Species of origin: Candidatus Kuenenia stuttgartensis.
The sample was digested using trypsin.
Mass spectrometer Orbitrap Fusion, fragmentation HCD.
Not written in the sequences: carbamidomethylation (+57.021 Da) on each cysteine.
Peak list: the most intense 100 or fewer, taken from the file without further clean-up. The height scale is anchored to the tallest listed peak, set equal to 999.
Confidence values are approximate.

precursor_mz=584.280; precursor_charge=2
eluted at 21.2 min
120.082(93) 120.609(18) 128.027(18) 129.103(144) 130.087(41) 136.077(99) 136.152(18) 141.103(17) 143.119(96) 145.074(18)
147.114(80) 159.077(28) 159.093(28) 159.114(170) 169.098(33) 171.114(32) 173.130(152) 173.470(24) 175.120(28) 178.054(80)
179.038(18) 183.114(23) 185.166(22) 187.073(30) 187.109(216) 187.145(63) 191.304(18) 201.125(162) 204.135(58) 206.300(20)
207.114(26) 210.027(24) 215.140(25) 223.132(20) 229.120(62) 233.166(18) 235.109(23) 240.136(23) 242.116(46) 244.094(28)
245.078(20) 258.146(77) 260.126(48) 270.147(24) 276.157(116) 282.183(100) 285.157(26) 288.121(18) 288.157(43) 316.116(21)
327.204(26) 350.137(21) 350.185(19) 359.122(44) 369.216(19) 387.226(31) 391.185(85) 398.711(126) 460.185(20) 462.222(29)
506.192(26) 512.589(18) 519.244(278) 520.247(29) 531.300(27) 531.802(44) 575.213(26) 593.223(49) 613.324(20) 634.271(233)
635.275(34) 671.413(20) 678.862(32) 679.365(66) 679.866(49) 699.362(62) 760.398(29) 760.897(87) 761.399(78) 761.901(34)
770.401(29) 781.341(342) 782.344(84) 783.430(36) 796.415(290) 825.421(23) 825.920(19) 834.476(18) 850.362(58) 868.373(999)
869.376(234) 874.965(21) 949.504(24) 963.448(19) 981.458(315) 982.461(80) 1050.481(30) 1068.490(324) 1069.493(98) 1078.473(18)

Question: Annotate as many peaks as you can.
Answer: 147.114 (y1), 276.157 (y2), 391.185 (y3), 462.222 (y4), 519.244 (y5), 260.126 (y5++), 634.271 (y6), 781.341 (y7), 868.373 (y8), 981.458 (y9), 1068.490 (y10), 187.109 (b2), 387.226 (b4), 129.103 (y1-H2O), 130.087 (y1-NH3), 258.146 (y2-H2O), 850.362 (y8-H2O), 963.448 (y9-H2O), 1050.481 (y10-H2O), 169.098 (b2-H2O), 282.183 (b3-H2O), 369.216 (b4-H2O), 159.114 (a2), 159.077 (int(AD-CO)), 173.130 (int(SI-CO)), 183.114 (int(SI-H2O)), 187.073 (int(AD)), 201.125 (int(SI)), 207.114 (int(SF-CO)), 235.109 (int(SF)), 244.094 (int(DGA)), 245.078 (int(DE)), 270.147 (int(SIS-H2O)), 288.157 (int(SIS)), 316.116 (int(ADE)), 350.137 (int(SFD)), 359.122 (int(DGAD)), 120.082 (imm(F)), 520.247 (y5 13C), 635.275 (y6 13C), 782.344 (y7 13C), 869.376 (y8 13C), 982.461 (y9 13C), 1069.493 (y10 13C)

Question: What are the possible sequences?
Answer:
1) VSISFDGADEK (prob. 99%)